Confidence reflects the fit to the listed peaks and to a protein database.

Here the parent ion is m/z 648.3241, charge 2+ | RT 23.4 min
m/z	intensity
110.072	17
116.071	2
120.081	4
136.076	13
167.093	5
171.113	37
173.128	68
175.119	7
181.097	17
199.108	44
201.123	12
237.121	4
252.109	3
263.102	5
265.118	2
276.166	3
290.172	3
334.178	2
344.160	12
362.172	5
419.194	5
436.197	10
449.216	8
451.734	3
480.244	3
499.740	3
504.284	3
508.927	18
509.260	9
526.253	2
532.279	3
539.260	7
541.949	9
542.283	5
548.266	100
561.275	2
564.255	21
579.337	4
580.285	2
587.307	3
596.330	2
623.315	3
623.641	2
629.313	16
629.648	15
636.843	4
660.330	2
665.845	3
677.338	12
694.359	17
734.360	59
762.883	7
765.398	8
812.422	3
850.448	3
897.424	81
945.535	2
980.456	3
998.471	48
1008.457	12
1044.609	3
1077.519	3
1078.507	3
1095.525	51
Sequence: SIPTYGLQC[Carbamidomethyl]TR (99%)
PTMs: carbamidomethylation on C9; Monoisotopic mass: 1294.6340 Da; Precursor mass error: -0.3 ppm; Cleavages seen: 9 of 10; Source protein: Fatty acid synthase (FASN, P49327); Protein positions: 2265-2275; Species: Homo sapiens; Precursor neutral mass: 1294.634 Da; Stretches of unproven order: S1-I2
Peak annotations:
- 548.266: y9(2+)
- 897.424: y7
- 173.128: a2
- 734.360: y6
- 1095.525: y9
- 998.471: y8
- 199.108: int. PT
- 171.113: int. GL
- 564.255: y4
- 181.097: int. PT-H2O
- 136.076: imm(Y)
- 201.123: b2
- 344.160: int. PTY-H2O
- 677.338: y5
- 436.197: y3
- 449.216: y7(2+)
- 175.119: y1
- 539.260: y9-H2O(2+)
- 362.172: int. PTY
- 419.194: int. PTYG
- 276.166: y2
- 980.456: y8-H2O
- 499.740: y8(2+)
- 532.279: int. PTYGL
- 1077.519: y9-H2O
- 1078.507: y9-NH3
- 660.330: int. PTYGLQ
- 334.178: int. YGL
- 265.118: int. TY

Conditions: Species: Homo sapiens. Method used for fragmentation: HCD.